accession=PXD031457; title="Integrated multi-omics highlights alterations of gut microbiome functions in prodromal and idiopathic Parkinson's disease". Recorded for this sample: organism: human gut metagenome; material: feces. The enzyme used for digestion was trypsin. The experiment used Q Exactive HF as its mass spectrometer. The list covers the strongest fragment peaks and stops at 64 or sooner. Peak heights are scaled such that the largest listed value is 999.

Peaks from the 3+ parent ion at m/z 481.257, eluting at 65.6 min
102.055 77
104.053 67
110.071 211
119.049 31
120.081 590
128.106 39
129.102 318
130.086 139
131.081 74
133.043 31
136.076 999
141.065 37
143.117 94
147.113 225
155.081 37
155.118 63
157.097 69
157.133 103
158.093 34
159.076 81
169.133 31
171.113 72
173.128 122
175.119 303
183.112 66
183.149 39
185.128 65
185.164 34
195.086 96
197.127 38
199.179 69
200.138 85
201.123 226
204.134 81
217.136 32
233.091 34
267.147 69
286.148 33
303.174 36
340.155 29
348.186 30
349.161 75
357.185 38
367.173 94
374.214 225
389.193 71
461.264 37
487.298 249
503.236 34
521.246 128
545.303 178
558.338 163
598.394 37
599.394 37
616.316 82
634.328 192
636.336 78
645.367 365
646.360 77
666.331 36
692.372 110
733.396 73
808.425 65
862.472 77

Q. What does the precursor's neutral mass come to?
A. The value is 1440.749 Da, the product of (m/z − 1.00728) and 3.

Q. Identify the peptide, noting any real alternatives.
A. GHTAPGLYSALAQR (prob. 0.99)

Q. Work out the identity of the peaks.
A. [(175.119, "y1"), (303.174, "y2"), (374.214, "y3"), (487.298, "y4"), (558.338, "y5"), (645.367, "y6"), (808.425, "y7"), (461.264, "y8²⁺"), (195.086, "b2"), (367.173, "b4"), (521.246, "b6"), (634.328, "b7"), (158.093, "y1-NH3"), (286.148, "y2-NH3"), (357.185, "y3-NH3"), (349.161, "b4-H2O"), (503.236, "b6-H2O"), (616.316, "b7-H2O"), (131.081, "SA-CO internal"), (141.065, "SA-H2O internal"), (143.117, "GL-CO internal"), (155.081, "PG internal"), (157.133, "AL-CO internal"), (159.076, "SA internal"), (171.113, "GL internal"), (185.128, "AL internal"), (110.071, "H immonium"), (136.076, "Y immonium"), (646.360, "y6 13C")]

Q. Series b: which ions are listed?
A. b2, b4, b6 and b7.

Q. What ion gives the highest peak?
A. Identity of m/z 136.076: Y immonium - the immonium ion of tyrosine.

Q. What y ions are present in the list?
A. y1, y2, y3, y4, y5, y6, y7 and y8.